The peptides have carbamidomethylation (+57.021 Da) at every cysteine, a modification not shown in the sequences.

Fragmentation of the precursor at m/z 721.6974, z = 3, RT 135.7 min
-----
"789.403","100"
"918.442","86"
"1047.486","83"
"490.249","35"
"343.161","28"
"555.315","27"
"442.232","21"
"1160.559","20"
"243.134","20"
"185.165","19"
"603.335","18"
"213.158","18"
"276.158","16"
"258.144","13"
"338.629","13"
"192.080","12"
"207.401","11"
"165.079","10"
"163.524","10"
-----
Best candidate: VINDIFSDVLEEGELDVEK
ID confidence: firm, 99%
Formula: C95H151N21O36
Calculated monoisotopic mass: 2162.0631 Da
Mass error: +3.4 ppm
Cleavages seen: 10 of 18
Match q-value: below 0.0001
Source protein: Anillin (Anln, Q8K298)
Protein positions: 559-577
Fragment assignments: 185.165 = a2; 213.158 = b2; 243.134 = int. LE; 258.144 = y2-H2O; 276.158 = y2; 343.161 = int. IND; 442.232 = b4; 490.249 = y4; 555.315 = b5; 603.335 = y5; 789.403 = b7; 918.442 = y8; 1047.486 = y9; 1160.559 = y10

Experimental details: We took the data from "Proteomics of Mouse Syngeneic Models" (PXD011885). The sample was obtained from Mus musculus. Conditions of this sample: strain: LLCsr; tumor type: lung cancer; extract: membrane-enriched fraction. The protease used was trypsin. Fragmentation was carried out by HCD, with Q Exactive as the instrument.